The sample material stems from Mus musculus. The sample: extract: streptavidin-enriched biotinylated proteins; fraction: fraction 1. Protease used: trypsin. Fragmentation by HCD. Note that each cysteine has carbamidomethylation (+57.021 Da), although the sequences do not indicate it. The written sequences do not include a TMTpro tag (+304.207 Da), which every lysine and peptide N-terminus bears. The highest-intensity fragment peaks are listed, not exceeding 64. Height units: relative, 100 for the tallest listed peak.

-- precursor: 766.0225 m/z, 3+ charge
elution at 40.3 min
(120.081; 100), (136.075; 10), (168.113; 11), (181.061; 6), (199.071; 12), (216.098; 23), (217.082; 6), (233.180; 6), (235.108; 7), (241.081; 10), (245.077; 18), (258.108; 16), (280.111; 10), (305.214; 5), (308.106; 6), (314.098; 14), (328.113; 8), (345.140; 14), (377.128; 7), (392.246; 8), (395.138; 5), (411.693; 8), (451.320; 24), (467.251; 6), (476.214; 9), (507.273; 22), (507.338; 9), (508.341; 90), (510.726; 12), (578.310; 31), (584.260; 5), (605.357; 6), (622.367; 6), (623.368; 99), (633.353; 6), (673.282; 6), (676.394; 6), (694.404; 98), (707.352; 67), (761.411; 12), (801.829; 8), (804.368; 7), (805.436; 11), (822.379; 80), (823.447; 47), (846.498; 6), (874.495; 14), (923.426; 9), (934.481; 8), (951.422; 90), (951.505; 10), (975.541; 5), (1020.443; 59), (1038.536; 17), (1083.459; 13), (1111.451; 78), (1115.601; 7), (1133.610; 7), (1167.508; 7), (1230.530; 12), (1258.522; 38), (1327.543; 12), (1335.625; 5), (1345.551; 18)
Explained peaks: y1 at 451.32 | y2 at 508.34 | y3 at 623.37 | y4 at 694.40 | y5 at 823.45 | y6 at 951.51 | y7 at 1038.54 | b1 at 392.25 | b2 at 507.27 | b3 at 578.31 | b4 at 707.35 | b5 at 822.38 | b6 at 951.42 | b7 at 1111.45 | b8 at 1258.52 | b9 at 1345.55 | y3-H2O at 605.36 | y4-H2O at 676.39 | y5-H2O at 805.44 | y6-NH3 at 934.48 | y6-H2O++ at 467.25 | b5-H2O at 804.37 | b9-H2O at 1327.54 | a6 at 923.43 | a7 at 1083.46 | a8 at 1230.53 | int. SQ at 216.10 | int. ED-CO at 217.08 | int. FS at 235.11 | int. ED at 245.08 | int. QE at 258.11 | int. CF-CO at 280.11 | int. CF at 308.11 | int. SQE at 345.14 | int. CFS-H2O at 377.13 | int. CFS at 395.14 | immonium F at 120.08 | cleaved tag at 305.21
Proposed peptide: SDAEDECFSQEADGK - 99%
Precursor error: -0.1 ppm; Matched intensity: 81%; Bond coverage: 14 of 14; Order not shown by the fragments: none